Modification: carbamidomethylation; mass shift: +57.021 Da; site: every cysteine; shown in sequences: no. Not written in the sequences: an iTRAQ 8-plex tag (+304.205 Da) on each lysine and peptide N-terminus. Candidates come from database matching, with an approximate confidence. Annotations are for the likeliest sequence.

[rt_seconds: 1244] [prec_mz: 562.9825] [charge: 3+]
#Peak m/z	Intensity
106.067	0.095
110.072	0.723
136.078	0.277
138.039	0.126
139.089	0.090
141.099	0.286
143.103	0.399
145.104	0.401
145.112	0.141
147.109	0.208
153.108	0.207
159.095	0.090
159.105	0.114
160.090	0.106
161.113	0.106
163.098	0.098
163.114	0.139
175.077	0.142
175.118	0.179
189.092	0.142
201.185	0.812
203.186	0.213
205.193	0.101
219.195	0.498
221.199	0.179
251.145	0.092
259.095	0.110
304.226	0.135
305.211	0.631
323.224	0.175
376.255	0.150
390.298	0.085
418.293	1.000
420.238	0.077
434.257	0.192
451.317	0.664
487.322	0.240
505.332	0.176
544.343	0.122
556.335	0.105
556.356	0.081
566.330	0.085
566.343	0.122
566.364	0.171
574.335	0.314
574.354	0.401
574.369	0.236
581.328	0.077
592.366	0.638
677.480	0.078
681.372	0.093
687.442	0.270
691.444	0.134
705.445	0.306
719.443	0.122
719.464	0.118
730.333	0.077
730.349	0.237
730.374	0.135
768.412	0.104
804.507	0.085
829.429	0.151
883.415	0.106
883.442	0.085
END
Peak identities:
y1	451.317
y2	566.343
y3	681.372
y4	768.412
y5	883.442
b1	418.293
b2	505.332
b3	592.366
b4	705.445
b5	804.507
b2-18	487.322
b3-18	574.354
b4-18	687.442
a1	390.298
intact tag	305.211
Peptide candidates:
1. LSSLVDSDDK | 99%
Modified residues: only the fixed ones; Monoisotopic mass: 1685.9297 Da; Precursor mass error: -2.4 ppm; Residues whose order the peaks leave open: none

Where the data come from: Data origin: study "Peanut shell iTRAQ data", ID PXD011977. In terms of species, the sample is from Arachis hypogaea. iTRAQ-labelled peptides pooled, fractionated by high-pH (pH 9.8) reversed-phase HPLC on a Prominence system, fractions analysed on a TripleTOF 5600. Sample conditions: run type: fraction series; material: shell; extract: high-pH reversed-phase peptide fraction; itraq channels: mixed treatment conditions. Peptides were generated by digestion with trypsin. Recorded on TripleTOF 5600.